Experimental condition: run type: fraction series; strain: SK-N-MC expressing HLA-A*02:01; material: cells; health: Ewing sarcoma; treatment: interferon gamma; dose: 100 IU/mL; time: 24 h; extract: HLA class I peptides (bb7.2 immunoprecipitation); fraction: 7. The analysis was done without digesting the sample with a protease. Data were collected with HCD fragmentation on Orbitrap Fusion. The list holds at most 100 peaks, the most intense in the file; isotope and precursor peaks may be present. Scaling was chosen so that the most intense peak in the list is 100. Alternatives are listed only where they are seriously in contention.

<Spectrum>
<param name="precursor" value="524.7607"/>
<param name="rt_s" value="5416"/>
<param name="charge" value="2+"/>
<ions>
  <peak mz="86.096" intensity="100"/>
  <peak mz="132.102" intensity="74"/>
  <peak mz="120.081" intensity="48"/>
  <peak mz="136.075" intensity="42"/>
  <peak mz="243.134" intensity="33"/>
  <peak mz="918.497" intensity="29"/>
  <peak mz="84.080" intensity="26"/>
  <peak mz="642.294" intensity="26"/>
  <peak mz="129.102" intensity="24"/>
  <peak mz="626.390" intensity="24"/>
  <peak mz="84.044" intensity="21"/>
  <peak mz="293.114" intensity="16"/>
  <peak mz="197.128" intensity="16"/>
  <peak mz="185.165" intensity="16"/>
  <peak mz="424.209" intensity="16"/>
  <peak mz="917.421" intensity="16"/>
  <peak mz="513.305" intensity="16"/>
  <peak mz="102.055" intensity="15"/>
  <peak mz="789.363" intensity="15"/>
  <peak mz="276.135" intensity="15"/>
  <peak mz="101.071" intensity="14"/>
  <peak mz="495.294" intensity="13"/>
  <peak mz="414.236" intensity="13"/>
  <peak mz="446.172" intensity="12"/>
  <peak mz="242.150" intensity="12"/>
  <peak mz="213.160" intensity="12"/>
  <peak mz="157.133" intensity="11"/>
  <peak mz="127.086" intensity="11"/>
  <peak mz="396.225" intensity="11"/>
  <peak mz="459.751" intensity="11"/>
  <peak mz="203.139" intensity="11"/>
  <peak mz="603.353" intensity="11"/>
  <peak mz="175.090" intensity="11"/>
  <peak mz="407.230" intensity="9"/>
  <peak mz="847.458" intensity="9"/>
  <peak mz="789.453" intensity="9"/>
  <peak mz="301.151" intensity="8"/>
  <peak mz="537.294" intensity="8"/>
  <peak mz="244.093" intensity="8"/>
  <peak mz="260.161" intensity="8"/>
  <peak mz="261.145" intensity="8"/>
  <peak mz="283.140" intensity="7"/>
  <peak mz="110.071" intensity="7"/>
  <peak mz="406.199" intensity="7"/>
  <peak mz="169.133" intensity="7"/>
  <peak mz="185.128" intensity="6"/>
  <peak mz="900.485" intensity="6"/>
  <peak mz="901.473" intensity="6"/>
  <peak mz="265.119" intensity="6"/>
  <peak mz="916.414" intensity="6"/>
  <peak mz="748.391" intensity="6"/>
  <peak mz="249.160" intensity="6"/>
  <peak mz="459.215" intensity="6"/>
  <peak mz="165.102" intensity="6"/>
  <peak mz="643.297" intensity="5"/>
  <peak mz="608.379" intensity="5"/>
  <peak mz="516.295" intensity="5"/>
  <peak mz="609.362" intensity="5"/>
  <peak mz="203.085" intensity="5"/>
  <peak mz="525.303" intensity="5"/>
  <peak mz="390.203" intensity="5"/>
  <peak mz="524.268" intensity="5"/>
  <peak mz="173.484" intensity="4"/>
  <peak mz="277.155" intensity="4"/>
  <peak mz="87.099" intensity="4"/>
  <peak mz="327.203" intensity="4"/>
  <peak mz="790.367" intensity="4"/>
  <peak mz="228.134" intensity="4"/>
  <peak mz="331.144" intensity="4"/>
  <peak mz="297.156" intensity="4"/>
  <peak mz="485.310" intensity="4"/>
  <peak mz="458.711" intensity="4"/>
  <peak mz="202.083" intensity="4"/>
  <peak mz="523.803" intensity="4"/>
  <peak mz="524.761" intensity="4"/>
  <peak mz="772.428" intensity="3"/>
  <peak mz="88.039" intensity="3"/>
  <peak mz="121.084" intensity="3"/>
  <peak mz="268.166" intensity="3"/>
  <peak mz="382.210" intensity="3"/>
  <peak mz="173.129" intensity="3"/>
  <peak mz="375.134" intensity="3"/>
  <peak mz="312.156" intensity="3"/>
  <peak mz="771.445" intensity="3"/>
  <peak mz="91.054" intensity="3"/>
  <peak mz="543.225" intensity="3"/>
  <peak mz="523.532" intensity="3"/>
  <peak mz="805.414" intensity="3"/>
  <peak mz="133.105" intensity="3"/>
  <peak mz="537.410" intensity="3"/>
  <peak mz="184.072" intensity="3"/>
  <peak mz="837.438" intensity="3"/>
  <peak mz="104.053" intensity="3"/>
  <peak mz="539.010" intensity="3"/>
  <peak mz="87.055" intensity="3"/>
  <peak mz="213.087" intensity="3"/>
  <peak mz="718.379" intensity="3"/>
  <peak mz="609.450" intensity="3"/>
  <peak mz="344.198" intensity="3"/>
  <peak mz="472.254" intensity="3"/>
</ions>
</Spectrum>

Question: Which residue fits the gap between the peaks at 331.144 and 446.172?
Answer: They sit 115.028 apart, and that matches aspartate (D) (residue mass 115.027).

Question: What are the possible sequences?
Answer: AMQDPVFQL
Certainty: confident, 99%

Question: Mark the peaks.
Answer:
imm(Q-17) 84.044
imm(L/I) 86.096
imm(L/I) M+1 87.099
imm(D) 88.039
imm(Q) 101.071
imm(M) 104.053
imm(F) 120.081
imm(F) M+1 121.084
y1 132.102
y1 M+1 133.105
a2 175.090
b2 203.085
y2-18 242.150
y2-17 243.134
y2 260.161
internal-DPV 312.156
b3 331.144
internal-PVF 344.198
internal-MQD 375.134
y3-17 390.203
y3 407.230
b4 446.172
internal-PVFQ 472.254
precursor^2 524.761
b5 543.225
y5 603.353
b6 642.294
b6 M+1 643.297
y6 718.379
b7 789.363
b7 M+1 790.367
b8 917.421
Apparently also in the isolation window: VINSVIYEL/2 at m/z 525.30, with b2 213.160, y2 261.145, b3 327.203, b4 414.236, y3 424.209, b5 513.305, y4 537.294, b6 626.390, b7 789.453, y7 837.438, b8 918.497